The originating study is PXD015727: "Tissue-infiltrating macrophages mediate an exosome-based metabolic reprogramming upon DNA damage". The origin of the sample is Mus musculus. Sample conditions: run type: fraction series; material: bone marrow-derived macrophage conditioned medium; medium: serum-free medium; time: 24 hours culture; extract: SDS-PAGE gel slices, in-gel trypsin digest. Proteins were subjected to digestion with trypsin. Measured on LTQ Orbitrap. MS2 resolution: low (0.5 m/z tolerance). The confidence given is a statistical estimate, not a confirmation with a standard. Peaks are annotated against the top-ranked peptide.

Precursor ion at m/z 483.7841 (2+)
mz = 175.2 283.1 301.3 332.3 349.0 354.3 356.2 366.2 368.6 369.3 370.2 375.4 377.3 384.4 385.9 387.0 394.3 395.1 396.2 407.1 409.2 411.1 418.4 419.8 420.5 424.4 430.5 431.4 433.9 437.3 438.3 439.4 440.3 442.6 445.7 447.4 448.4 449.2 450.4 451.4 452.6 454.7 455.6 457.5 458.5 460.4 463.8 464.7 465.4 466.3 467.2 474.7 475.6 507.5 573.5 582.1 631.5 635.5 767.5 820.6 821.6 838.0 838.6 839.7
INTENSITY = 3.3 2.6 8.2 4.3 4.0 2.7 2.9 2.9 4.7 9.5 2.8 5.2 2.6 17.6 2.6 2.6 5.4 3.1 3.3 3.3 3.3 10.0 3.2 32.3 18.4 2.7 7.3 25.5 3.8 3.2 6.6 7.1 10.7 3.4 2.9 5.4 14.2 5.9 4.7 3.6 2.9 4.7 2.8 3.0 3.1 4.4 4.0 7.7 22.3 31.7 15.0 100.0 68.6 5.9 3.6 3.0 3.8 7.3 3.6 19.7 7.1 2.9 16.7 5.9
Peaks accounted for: 332.3 (y4), 460.4 (y5 +K), 573.5 (y6 +L), 384.4 (y7++ +H(+57.02)), 838.6 (y8 +A), 419.8 (y8++), 448.4 (y9++ +G), 394.3 (b4), 635.5 (b6 +LK), 820.6 (b9 +GGA), 474.7 (precursor-H2O++), 839.7 (y8 13C)
Candidates, best first:
- AGAH(+57.02)LKGGAK | highly likely
Modified residues: carbamidomethylation on H4 | Theoretical neutral mass: 965.5407 Da | Precursor error: +13.4 ppm | Cleavages seen: 7 of 9 | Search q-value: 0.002 | Precursor neutral mass: 965.554 Da | Order taken from the database: G7-A9